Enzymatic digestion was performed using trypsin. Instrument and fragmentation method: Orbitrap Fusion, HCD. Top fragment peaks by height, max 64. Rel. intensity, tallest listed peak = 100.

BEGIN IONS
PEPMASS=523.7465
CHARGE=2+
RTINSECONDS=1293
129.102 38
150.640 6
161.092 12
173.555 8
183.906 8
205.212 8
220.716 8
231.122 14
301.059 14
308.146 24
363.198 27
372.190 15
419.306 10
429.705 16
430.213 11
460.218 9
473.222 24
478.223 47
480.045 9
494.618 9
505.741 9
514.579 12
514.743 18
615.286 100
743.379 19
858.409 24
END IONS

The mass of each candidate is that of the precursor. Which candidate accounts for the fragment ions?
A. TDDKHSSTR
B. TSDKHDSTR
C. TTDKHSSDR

B, sequence TSDKHDSTR. Matched b and y ions: 2 for A, 9 for B and 1 for C.

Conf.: 99%
Fragment ions:
363.198	y3
478.223	y4
615.286	y5
308.146	y5++
743.379	y6
372.190	y6++
858.409	y7
429.705	y7++
473.222	y8++
460.218	y4-H2O
161.092	a2
514.743	precursor-H2O++